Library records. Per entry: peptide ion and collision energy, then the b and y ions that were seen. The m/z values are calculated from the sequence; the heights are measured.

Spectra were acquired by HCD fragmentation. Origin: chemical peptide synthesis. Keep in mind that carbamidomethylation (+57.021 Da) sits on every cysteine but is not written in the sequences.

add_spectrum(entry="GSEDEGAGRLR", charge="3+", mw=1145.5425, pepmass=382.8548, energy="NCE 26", masses=[545.268, 501.752, 437.230, 379.717, 315.196, 288.203, 286.685, 251.166, 175.119, 145.061], heights=[3, 100, 95, 52, 28, 2, 3, 4, 4, 12], annotation=["y(10)++", "y(9)++", "y(8)++", "y(7)++", "y(6)++", "y(2)+", "y(5)++", "y(4)++", "y(1)+", "b(2)+"])

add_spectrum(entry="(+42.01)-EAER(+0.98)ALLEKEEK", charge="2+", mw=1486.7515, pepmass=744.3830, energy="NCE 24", masses=[1341.653, 1212.611, 1116.626, 959.541, 955.473, 888.504, 775.420, 713.346, 662.336, 658.856, 623.338, 600.262, 558.817, 533.293, 529.225, 405.198, 372.140, 276.155, 243.098, 147.113], heights=[30, 34, 8, 100, 9, 45, 53, 46, 40, 98, 27, 50, 21, 41, 11, 20, 33, 55, 26, 30], annotation=["b(11)+", "b(10)+", "y(9)+", "y(8)+", "b(8)+", "y(7)+", "y(6)+", "b(6)+", "y(5)+", "y(11)++", "y(10)++", "b(5)+", "y(9)++", "y(4)+", "b(4)+", "y(3)+", "b(3)+", "y(2)+", "b(2)+", "y(1)+"])

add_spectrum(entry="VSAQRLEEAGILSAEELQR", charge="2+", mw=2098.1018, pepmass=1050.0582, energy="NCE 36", masses=[1924.997, 1683.855, 1557.812, 1554.812, 1444.728, 1425.770, 1354.733, 1315.685, 1267.700, 1186.643, 1154.616, 1115.605, 1058.584, 1041.532, 984.511, 957.008, 945.500, 921.489, 913.474, 857.460, 832.416, 784.431, 745.384, 674.347, 655.389, 577.812, 545.304, 542.305, 521.270, 416.262, 386.203, 303.178, 187.108, 175.119], heights=[6, 21, 28, 19, 27, 7, 7, 42, 20, 65, 27, 43, 15, 100, 11, 6, 30, 4, 36, 10, 29, 23, 12, 9, 3, 6, 41, 27, 10, 40, 4, 8, 6, 62], annotation=["b(18)+", "b(16)+", "y(14)+", "b(15)+", "y(13)+", "b(14)+", "b(13)+", "y(12)+", "b(12)+", "y(11)+", "b(11)+", "y(10)+", "y(9)+", "b(10)+", "b(9)+", "y(17)++", "y(8)+", "y(16)++", "b(8)+", "y(15)++", "y(7)+", "b(7)+", "y(6)+", "y(5)+", "b(6)+", "b(11)++", "y(4)+", "b(5)+", "b(10)++", "y(3)+", "b(4)+", "y(2)+", "b(2)+", "y(1)+"])

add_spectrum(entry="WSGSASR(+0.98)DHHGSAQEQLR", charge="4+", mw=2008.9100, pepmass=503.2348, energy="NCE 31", masses=[1025.512, 888.453, 840.396, 796.880, 761.361, 717.845, 673.363, 669.284, 639.303, 608.617, 581.789, 579.607, 560.600, 545.304, 513.260, 446.525, 416.262, 337.185, 288.203, 274.119, 175.119], heights=[6, 22, 5, 5, 22, 5, 22, 12, 30, 11, 19, 4, 4, 100, 18, 4, 52, 4, 29, 6, 33], annotation=["y(9)+", "y(8)+", "y(15)++", "y(14)++", "y(13)++", "y(12)++", "y(5)+", "b(13)++", "y(11)++", "y(17)+++", "y(10)++", "y(16)+++", "y(15)+++", "y(4)+", "y(9)++", "b(13)+++", "y(3)+", "y(5)++", "y(2)+", "b(2)+", "y(1)+"])

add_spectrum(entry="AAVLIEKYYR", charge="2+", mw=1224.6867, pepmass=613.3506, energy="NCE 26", masses=[1083.620, 1051.582, 984.551, 888.519, 871.467, 758.383, 629.341, 597.361, 577.832, 542.313, 501.246, 492.779, 468.318, 436.237, 355.234, 338.182, 242.150, 175.119, 143.081], heights=[11, 4, 61, 6, 100, 86, 40, 9, 25, 85, 30, 75, 16, 14, 56, 10, 82, 10, 13], annotation=["y(8)+", "b(9)+", "y(7)+", "b(8)+", "y(6)+", "y(5)+", "y(4)+", "b(6)+", "y(9)++", "y(8)++", "y(3)+", "y(7)++", "b(5)+", "y(6)++", "b(4)+", "y(2)+", "b(3)+", "y(1)+", "b(2)+"])

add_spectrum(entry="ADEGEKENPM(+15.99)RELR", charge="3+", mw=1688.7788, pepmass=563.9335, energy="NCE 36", masses=[873.358, 809.878, 759.316, 752.365, 701.799, 687.843, 659.333, 594.811, 530.764, 502.178, 466.243, 417.246, 409.221, 373.135, 316.114, 288.203, 287.177, 187.071, 175.119], heights=[3, 18, 7, 42, 2, 75, 18, 39, 37, 3, 30, 11, 7, 7, 12, 90, 3, 100, 39], annotation=["b(8)+", "y(13)++", "b(7)+", "y(12)++", "b(12)++", "y(11)++", "y(10)++", "y(9)++", "y(8)++", "b(5)+", "y(7)++", "y(3)+", "y(6)++", "b(4)+", "b(3)+", "y(2)+", "y(4)++", "b(2)+", "y(1)+"])

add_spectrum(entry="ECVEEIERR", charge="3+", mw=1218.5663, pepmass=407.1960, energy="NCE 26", masses=[545.769, 465.754, 416.220, 351.698, 331.220, 290.081, 287.177, 175.119, 166.114], heights=[12, 100, 73, 19, 5, 2, 7, 4, 3], annotation=["y(8)++", "y(7)++", "y(6)++", "y(5)++", "y(2)+", "b(2)+", "y(4)++", "y(1)+", "y(2)++"])

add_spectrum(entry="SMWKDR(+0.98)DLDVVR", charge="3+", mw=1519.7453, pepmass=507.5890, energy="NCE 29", masses=[988.506, 920.393, 873.479, 716.394, 651.844, 648.281, 601.367, 558.804, 488.283, 405.159, 373.256, 301.187, 274.187, 219.080, 187.132, 175.119], heights=[20, 11, 3, 45, 100, 4, 30, 27, 89, 1, 42, 4, 19, 29, 1, 14], annotation=["y(8)+", "b(7)+", "y(7)+", "y(6)+", "y(10)++", "b(5)+", "y(5)+", "y(9)++", "y(4)+", "b(3)+", "y(3)+", "y(5)++", "y(2)+", "b(2)+", "y(3)++", "y(1)+"])

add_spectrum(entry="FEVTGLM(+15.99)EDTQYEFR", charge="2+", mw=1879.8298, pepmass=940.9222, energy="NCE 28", masses=[1505.658, 1404.610, 1347.589, 1234.505, 1087.469, 958.427, 843.400, 753.332, 742.352, 617.756, 614.293, 534.256, 451.230, 376.187, 322.187, 277.118, 175.119], heights=[17, 30, 15, 37, 41, 28, 25, 20, 7, 7, 25, 5, 15, 22, 30, 100, 6], annotation=["y(12)+", "y(11)+", "y(10)+", "y(9)+", "y(8)+", "y(7)+", "y(6)+", "y(12)++", "y(5)+", "y(9)++", "y(4)+", "b(5)+", "y(3)+", "b(3)+", "y(2)+", "b(2)+", "y(1)+"])

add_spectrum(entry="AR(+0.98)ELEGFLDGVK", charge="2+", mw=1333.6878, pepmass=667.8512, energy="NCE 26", masses=[1106.573, 977.530, 864.446, 804.389, 735.404, 678.382, 632.333, 600.299, 553.790, 531.314, 489.269, 471.256, 432.727, 418.230, 358.172, 303.203, 246.181, 229.130, 147.113], heights=[100, 64, 82, 3, 94, 12, 6, 3, 8, 17, 3, 6, 2, 13, 30, 14, 2, 43, 11], annotation=["y(10)+", "y(9)+", "y(8)+", "b(7)+", "y(7)+", "y(6)+", "y(11)++", "b(5)+", "y(10)++", "y(5)+", "y(9)++", "b(4)+", "y(8)++", "y(4)+", "b(3)+", "y(3)+", "y(2)+", "b(2)+", "y(1)+"])

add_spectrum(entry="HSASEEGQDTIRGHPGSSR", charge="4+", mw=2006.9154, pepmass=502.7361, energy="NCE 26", masses=[941.360, 856.901, 813.385, 753.340, 748.864, 698.274, 684.342, 655.832, 641.253, 624.293, 595.282, 591.802, 571.603, 553.921, 542.592, 534.289, 512.210, 502.562, 499.578, 483.765, 456.564, 437.557, 427.223, 406.204, 394.871, 383.167, 356.528, 349.641, 349.183, 321.130, 296.135, 252.132, 225.098], heights=[1, 6, 3, 47, 8, 4, 16, 7, 10, 16, 15, 33, 10, 2, 2, 12, 13, 24, 6, 4, 12, 3, 2, 12, 2, 3, 5, 4, 3, 3, 3, 100, 12], annotation=["b(9)+", "y(16)++", "y(15)++", "b(14)++", "y(14)++", "b(7)+", "y(13)++", "y(12)++", "b(6)+", "y(18)+++", "y(17)+++", "y(11)++", "y(16)+++", "b(16)+++", "y(15)+++", "y(10)++", "b(5)+", "b(14)+++", "y(14)+++", "y(9)++", "y(13)+++", "y(12)+++", "y(8)++", "y(4)+", "y(11)+++", "b(4)+", "y(10)+++", "b(7)++", "y(3)+", "b(6)++", "b(3)+", "y(5)++", "b(2)+"])

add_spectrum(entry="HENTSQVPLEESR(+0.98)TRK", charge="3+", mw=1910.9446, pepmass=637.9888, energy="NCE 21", masses=[1116.601, 906.464, 887.950, 823.429, 796.358, 777.421, 766.407, 715.884, 697.290, 608.338, 558.804, 447.209, 404.262, 398.683, 349.149, 324.693, 267.109, 147.113], heights=[33, 6, 49, 100, 68, 7, 18, 13, 38, 6, 83, 14, 6, 14, 5, 12, 69, 4], annotation=["y(9)+", "y(7)+", "y(15)++", "y(14)++", "b(7)+", "y(6)+", "y(13)++", "y(12)++", "b(6)+", "y(10)++", "y(9)++", "b(8)++", "y(3)+", "b(7)++", "b(6)++", "y(5)++", "b(2)+", "y(1)+"])

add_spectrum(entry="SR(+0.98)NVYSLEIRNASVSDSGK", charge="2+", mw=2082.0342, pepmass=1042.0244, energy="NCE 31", masses=[1792.882, 1625.813, 1462.750, 1375.718, 1262.634, 1133.591, 1020.507, 919.966, 862.944, 813.410, 679.326, 592.294, 493.225, 458.236, 406.193, 359.167, 291.166, 245.124, 204.134], heights=[3, 13, 14, 3, 8, 7, 100, 23, 4, 3, 8, 3, 23, 11, 4, 12, 24, 9, 3], annotation=["b(16)+", "y(15)+", "y(14)+", "y(13)+", "y(12)+", "y(11)+", "y(10)+", "y(17)++", "y(16)++", "y(15)++", "y(7)+", "y(6)+", "y(5)+", "b(4)+", "y(4)+", "b(3)+", "y(3)+", "b(2)+", "y(2)+"])